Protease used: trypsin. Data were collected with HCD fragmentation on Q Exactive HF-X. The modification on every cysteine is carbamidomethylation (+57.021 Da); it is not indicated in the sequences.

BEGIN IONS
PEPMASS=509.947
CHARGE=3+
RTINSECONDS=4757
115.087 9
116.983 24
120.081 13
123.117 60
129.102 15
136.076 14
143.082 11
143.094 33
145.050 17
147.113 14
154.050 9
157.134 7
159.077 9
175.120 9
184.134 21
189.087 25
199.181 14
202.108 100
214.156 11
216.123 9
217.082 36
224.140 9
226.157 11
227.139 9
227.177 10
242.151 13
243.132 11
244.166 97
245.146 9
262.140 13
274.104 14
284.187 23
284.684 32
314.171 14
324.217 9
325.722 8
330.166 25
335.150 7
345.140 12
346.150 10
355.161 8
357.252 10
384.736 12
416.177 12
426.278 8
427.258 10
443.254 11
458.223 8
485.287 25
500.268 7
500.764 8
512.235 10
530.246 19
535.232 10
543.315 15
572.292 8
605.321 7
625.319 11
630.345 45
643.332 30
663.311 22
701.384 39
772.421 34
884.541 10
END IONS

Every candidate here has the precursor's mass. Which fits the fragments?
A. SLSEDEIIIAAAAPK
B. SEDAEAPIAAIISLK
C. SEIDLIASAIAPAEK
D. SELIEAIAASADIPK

Choose D, SELIEAIAASADIPK. Matched b and y fragment ions: 2 for A, 2 for B, 3 for C and 12 for D.

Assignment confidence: 0.99
Identified fragments:
129.102: y1-H2O
147.113: y1
189.087: a2
217.082: b2
226.157: y2-H2O
227.139: y2-NH3
244.166: y2
274.104: int(SAD)
314.171: int(IEA)
330.166: b3
345.140: int(ASAD)
357.252: y3
427.258: int(LIEA)
443.254: b4
543.315: y5
572.292: b5
625.319: b6-H2O
630.345: y6
643.332: b6
701.384: y7
772.421: y8